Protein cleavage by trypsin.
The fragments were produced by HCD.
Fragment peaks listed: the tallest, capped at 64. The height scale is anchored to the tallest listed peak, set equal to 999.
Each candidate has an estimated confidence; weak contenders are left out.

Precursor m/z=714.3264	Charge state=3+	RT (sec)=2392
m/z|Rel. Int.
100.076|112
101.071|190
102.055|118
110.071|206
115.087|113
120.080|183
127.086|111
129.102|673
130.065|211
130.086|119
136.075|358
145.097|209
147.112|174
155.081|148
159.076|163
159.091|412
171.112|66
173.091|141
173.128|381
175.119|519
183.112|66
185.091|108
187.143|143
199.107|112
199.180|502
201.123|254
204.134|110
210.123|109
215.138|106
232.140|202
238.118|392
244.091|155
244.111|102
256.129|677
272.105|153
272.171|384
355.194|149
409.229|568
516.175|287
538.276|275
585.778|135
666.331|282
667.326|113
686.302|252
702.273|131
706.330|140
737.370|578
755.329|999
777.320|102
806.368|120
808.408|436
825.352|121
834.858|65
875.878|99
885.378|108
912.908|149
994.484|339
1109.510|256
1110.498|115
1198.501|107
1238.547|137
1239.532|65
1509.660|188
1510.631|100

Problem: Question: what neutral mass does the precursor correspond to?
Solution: Take the m/z, subtract 1.00728, multiply what remains by 3, and you get 2139.957 Da.

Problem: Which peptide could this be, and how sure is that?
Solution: ATTVTGTPC[Carbamidomethyl]Q[Deamidated]EWAAQEPHR
Certainty: almost certain

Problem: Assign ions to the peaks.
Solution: 101.071 is immonium Q, 102.055 is immonium E, 110.071 is immonium H, 145.097 is a2, 155.081 is b2-H2O, 159.076 is internal TG, 159.091 is immonium W, 171.112 is internal TP-CO, 173.091 is b2, 173.128 is internal TV-CO, 175.119 is y1, 183.112 is internal TV-H2O, 199.107 is internal TP, 201.123 is internal TV, 256.129 is b3-H2O, 355.194 is b4-H2O, 409.229 is y3, 516.175 is internal PC[Carbamidomethyl]Q[Deamidated]E, 538.276 is y4, 666.331 is y5, 737.370 is y6, 755.329 is y12²⁺, 808.408 is y7, 825.352 is y14-H2O²⁺, 875.878 is y15-H2O²⁺, 994.484 is y8, 1509.660 is y12

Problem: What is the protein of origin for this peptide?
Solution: Apolipoprotein(a) (LPA, P08519), residues 1733 to 1751.

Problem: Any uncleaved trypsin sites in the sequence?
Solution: It has none.

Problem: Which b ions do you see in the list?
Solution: b2.